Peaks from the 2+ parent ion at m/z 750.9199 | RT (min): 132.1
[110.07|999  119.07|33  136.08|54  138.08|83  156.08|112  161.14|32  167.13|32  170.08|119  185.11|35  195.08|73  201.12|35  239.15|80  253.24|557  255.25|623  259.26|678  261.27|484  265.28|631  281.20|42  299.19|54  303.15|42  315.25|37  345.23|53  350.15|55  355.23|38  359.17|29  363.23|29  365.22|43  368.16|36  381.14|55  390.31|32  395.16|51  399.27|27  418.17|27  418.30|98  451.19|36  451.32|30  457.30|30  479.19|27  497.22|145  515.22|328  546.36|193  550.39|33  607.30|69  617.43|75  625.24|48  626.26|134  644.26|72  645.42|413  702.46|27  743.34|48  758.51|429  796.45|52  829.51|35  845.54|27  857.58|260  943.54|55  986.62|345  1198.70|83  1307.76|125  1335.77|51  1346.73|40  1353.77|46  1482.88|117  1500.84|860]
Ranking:
  [+304.2071]-IQVLVEPDHF | 0.99
Modified residues: a TMTpro tag on the N-terminus
Elemental formula: C64[13C]7H110N14[15N]2O19
Calculated monoisotopic mass: 1499.8309 Da
Error: -3.7 ppm
Intensity explained: 48%
Bonds covered: 8 of 9
Residues the ladder does not order: H9-F10
Labelled peaks:
303.15 → y2
418.17 → y3
515.22 → y4
644.26 → y5
743.34 → y6
418.30 → b1
546.36 → b2
645.42 → b3
758.51 → b4
857.58 → b5
986.62 → b6
1198.70 → b8
497.22 → y4-H2O
626.26 → y5-H2O
617.43 → a3
1500.84 → precursor
350.15 → internal PDH
479.19 → internal EPDH
110.07 → imm H

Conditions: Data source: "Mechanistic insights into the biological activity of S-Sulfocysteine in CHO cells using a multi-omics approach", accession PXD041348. Species sampled: Cricetulus griseus. Sample conditions: run type: fraction series; strain: CHO-K1 GS; material: cells; extract: tryptic peptides, high pH reversed-phase fraction; fraction: fraction 2. Digestion: trypsin. MS/MS acquired on timsTOF Pro.